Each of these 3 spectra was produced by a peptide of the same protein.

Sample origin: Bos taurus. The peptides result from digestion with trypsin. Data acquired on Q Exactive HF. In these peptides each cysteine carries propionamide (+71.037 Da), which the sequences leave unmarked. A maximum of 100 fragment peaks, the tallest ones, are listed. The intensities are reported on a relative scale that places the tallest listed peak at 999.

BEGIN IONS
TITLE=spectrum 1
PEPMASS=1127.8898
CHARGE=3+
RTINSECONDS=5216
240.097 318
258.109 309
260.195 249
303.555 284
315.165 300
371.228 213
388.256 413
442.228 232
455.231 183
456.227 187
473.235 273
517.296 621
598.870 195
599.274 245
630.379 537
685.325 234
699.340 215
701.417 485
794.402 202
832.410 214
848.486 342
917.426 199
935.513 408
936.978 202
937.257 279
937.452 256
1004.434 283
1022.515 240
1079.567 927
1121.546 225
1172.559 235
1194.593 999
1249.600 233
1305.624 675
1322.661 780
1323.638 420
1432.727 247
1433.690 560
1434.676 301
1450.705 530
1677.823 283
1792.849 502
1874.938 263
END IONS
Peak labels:
260.20 y2 +LK
388.26 y3 +Q
517.30 y4 +E
630.38 y5 +L
701.42 y6 +A
848.49 y7 +F
935.51 y8 +S
1079.57 y10 +GS
1194.59 y11 +D
1322.66 y12 +Q
1450.71 y13 +Q
1677.82 y15 +NL
1792.85 y16 +D
315.17 b3 +INS
1249.60 b11
371.23 y3-NH3
1305.62 y12-NH3
1433.69 y13-NH3
937.45 y17-H2O++
1004.43 b9-NH3
240.10 internal EQ-H2O
258.11 internal EQ
442.23 internal IVDN
Best candidate: INSWFSANTVEQIVDNLQQDGSSFALEQLK
How sure: secure, 99%

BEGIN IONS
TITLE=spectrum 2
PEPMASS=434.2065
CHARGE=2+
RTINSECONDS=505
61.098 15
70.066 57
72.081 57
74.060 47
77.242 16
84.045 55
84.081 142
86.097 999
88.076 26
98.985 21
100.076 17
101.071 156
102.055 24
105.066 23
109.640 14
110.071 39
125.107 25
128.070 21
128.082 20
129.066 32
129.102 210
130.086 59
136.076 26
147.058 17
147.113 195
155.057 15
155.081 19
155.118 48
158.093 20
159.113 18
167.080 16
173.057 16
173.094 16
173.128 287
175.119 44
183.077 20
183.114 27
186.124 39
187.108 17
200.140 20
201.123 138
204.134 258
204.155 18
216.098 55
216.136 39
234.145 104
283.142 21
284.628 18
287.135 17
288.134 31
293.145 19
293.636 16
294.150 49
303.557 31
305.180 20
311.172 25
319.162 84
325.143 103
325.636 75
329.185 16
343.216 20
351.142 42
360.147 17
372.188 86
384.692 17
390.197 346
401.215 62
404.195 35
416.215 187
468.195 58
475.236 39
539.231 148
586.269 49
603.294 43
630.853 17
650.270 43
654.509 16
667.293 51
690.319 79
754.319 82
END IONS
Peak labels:
147.11 y1 +K
294.15 y2 +M[Oxidation]
468.20 y3 +C
539.23 y4 +A
667.29 y5 +Q
754.32 y6 +S
201.12 b2 +LS
329.19 b3 +Q
129.10 y1-H2O
130.09 y1-NH3
404.20 y3-CH4SO
475.24 y4-CH4SO
603.29 y5-CH4SO
650.27 y5-NH3
325.64 y5-NH3++
183.11 b2-H2O
311.17 b3-H2O
173.13 a2
216.10 internal SQ
287.14 internal SQA
84.05 immonium Q-NH3
84.08 immonium K-NH3
86.10 immonium L/I
101.07 immonium Q
Best candidate: LSQACM[Oxidation]K
How sure: secure, 99%

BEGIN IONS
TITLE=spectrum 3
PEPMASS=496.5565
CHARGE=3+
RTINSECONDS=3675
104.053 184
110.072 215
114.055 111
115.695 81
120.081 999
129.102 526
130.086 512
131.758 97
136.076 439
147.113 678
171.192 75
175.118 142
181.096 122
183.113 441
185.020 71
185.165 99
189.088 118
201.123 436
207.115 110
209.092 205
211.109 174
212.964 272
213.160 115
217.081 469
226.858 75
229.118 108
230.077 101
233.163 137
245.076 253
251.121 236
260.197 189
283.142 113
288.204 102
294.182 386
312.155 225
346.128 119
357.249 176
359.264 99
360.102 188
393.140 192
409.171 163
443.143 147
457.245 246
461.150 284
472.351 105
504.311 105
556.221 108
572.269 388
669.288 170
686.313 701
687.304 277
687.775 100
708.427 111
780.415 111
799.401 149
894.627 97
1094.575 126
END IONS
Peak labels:
147.11 y1 +K
294.18 y2 +F
457.25 y3 +Y
572.27 y4 +D
686.31 y5 +N
799.40 y6 +L
229.12 b2 +EV
129.10 y1-H2O
130.09 y1-NH3
669.29 y5-NH3
211.11 b2-H2O
312.16 b3-H2O
556.22 b5-H2O
201.12 a2
189.09 internal TD-CO
217.08 internal TD
230.08 internal ND
245.08 internal DE
360.10 internal DED
393.14 internal NDY
461.15 internal TDED
120.08 immonium F
136.08 immonium Y
Best candidate: EVTDEDLNDYFK
How sure: secure, 99%

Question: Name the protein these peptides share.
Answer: 3-hydroxyisobutyryl-CoA hydrolase, mitochondrial (HIBCH, Q2HJ73).

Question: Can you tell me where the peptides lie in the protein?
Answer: INSWFSANTVEQIVDNLQQDGSSFALEQLK (268-297), LSQACMK (332-338), EVTDEDLNDYFK (366-377).

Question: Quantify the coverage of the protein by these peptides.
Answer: Residue count: 49 covered of 386 total (13%).